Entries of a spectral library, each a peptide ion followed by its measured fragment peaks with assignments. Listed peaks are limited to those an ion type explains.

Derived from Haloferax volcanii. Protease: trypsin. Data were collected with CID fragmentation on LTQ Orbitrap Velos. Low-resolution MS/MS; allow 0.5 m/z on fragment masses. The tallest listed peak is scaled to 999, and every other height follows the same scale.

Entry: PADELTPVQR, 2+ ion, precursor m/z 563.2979
- (284.24 184) [b3]
- (395.37 87) [b4-H2O]
- (413.42 110) [b4]
- (499.37 819) [y4]
- (500.35 177) [y4+i]
- (600.50 999) [y5]
- (601.56 139) [y5+i]
- (609.45 55) [b6-H2O]
- (627.48 158) [b6]
- (628.59 53) [b6+i]
- (713.64 371) [y6]
- (714.58 78) [y6+i]
- (824.58 53) [y7-H2O]
- (842.70 115) [y7]
- (843.77 66) [y7+i]
- (951.73 72) [b9]
- (957.68 320) [y8]
- (958.76 99) [y8+i]
- (1010.75 62) [y9-H2O]
- (1028.72 73) [y9]
- (1029.60 55) [y9+i]
ID confidence: 99%

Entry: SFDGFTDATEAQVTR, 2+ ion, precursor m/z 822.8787
- (276.22 144) [y2]
- (503.48 334) [y4]
- (536.34 113) [b5-H2O]
- (574.39 472) [y5]
- (627.36 101) [a6]
- (637.36 103) [b6-H2O]
- (703.49 477) [y6]
- (752.42 129) [b7-H2O]
- (779.64 141) [y14(2+)]
- (787.52 179) [y7-NH3]
- (875.65 275) [y8]
- (876.54 147) [y8+i]
- (990.63 542) [y9]
- (991.65 346) [y9+i]
- (1091.74 999) [y10]
- (1092.77 398) [y10+i]
- (1270.70 164) [b12]
- (1271.75 121) [b12+i]
- (1295.87 207) [y12]
ID confidence: 99%

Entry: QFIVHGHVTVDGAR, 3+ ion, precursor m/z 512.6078
- (258.20 86) [b2-H2O]
- (303.26 256) [y3]
- (350.47 83) [y7-H2O(2+) or y10(3+)]
- (371.31 66) [b3-H2O]
- (372.27 110) [b3-NH3]
- (383.43 95) [y11(3+)]
- (401.49 628) [b7-H2O(2+)]
- (418.33 237) [y4]
- (427.94 175) [y8(2+)]
- (447.49 110) [y9-H2O(2+)]
- (451.03 399) [b8-H2O(2+)]
- (456.41 374) [y9(2+)]
- (470.39 110) [b4-H2O]
- (517.40 261) [y5]
- (518.37 64) [y5+i]
- (525.00 600) [y10(2+)]
- (574.55 329) [y11(2+)]
- (607.52 96) [b5-H2O]
- (608.63 403) [b11-H2O(2+)]
- (618.41 999) [y6]
- (619.48 215) [y6+i]
- (631.17 565) [y12(2+)]
- (704.66 63) [y13(2+)]
- (717.51 317) [y7]
- (718.49 117) [y7+i]
- (801.48 57) [b7-H2O]
- (854.56 46) [y8]
- (911.65 50) [y9]
ID confidence: 99%

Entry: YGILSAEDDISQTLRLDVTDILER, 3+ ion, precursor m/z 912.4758
- (830.35 126) [y14(2+)]
- (944.37 125) [y16(2+)]
- (960.62 31) [y8]
- (1001.89 234) [y17(2+)]
- (1066.43 451) [y18(2+)]
- (1101.89 524) [y19(2+)]
- (1145.42 999) [y20(2+)]
- (1202.04 384) [y21(2+)]
ID confidence: 99%